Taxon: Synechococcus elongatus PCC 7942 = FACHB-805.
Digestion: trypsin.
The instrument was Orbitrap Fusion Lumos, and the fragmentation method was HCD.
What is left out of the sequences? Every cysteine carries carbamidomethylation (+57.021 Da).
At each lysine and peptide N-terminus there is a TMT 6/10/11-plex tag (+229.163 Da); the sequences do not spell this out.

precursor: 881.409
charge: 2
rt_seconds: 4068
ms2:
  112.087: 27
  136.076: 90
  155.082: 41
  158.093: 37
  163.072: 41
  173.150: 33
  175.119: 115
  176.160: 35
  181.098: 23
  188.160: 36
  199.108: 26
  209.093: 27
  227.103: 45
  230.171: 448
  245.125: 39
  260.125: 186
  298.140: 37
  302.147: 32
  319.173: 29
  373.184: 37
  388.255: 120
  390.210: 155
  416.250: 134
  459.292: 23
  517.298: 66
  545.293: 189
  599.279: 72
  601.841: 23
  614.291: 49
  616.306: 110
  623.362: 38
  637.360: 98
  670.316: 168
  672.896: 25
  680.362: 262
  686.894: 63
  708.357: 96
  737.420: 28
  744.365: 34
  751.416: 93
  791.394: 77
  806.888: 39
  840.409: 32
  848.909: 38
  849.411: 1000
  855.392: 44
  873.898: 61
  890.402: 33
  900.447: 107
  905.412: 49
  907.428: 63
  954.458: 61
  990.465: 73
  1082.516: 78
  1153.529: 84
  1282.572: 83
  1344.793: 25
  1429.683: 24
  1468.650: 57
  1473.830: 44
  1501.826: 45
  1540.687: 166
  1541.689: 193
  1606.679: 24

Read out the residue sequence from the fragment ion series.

Precursor neutral mass is 1760.803 Da (m/z 881.409, charge state 2+).

y-ion ladder, read starting at the C-terminus, from H2O plus a proton (19.018):
y1 175.119: +156.101 = R
y3 319.173: +144.054 = a gap, perhaps G + S
y4 390.210: +71.037 = A
y6 616.306: +226.096 = a gap, perhaps E + P
y7 744.365: +128.059 = Q
y8 907.428: +163.063 = Y
Remaining mass between the last y ion and MH+: 854.38 = an open gap

b series, read from the N-terminus, beginning at a proton (1.007):
b1 416.250: +415.243 = W with the terminal +229.16
b2 545.293: +129.043 = E
b3 708.357: +163.064 = Y
b4 855.392: +147.035 = M(+15.99)

These singly charged ions give only part of the sequence: WEYM(+15.99)YQ{226.096}A{144.054}R.

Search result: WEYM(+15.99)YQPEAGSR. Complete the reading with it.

The gap of 226.096 is PE, calculated 226.095.
The gap of 144.054 is GS, calculated 144.053.
The whole peptide comes to 1760.803 Da, against 1760.803 measured.

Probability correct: 99%
Ion assignments: {"imm(R-NH3)": 112.09, "imm(Y)": 136.08, "y1-NH3": 158.09, "y1": 175.12, "intact tag": 230.17, "y2-NH3": 245.13, "int PEA": 298.14, "y3-NH3": 302.15, "y3": 319.17, "y4-NH3": 373.18, "a1": 388.26, "y4": 390.21, "b1": 416.25, "a2": 517.30, "b2": 545.29, "y6-NH3": 599.28, "y6": 616.31, "a3": 680.36, "b3": 708.36, "y7": 744.37, "b4-CH4SO": 791.39, "p-CH4SO(2+)": 849.41, "b4": 855.39, "y8-NH3": 890.40, "y8": 907.43, "b5-CH4SO": 954.46, "y9-CH4SO": 990.47, "b6-CH4SO": 1082.52, "y10-CH4SO": 1153.53, "y11-CH4SO": 1282.57}